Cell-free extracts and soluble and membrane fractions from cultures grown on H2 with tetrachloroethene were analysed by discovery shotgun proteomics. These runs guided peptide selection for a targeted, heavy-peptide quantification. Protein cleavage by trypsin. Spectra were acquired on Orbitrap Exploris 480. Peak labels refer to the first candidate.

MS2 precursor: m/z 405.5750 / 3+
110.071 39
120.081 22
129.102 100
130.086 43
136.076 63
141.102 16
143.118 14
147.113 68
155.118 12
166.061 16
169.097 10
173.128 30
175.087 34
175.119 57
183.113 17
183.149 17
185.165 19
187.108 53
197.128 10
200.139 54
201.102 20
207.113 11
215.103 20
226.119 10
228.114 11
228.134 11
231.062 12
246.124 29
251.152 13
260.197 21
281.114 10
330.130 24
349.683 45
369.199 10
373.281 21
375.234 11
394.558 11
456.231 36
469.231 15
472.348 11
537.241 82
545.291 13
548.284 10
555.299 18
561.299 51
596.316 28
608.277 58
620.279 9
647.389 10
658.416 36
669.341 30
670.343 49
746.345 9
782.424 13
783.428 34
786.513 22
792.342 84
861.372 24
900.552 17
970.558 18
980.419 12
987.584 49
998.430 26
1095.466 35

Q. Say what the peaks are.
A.
- y1 +K, 147.113
- y2 +I, 260.197
- y3 +L, 373.281
- y4 +V, 472.348
- y6 +GE, 658.416
- y7 +K, 786.513
- y8 +N, 900.552
- y9 +S, 987.584
- b2 +NL, 228.134
- y1-H2O, 129.102
- y1-NH3, 130.086
- y9-NH3, 970.558
- b6-H2O, 596.316
- a2, 200.139

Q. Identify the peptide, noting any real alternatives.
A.
  NLSNKGEVLIK: 99%
Likely co-fragmented peptide: VDDVINVSGHR/3 at m/z 404.21, with y1 175.119, b2 215.103, b3 330.130, y3 369.199, y4 456.231, y5 555.299, y6 669.341, y7 782.424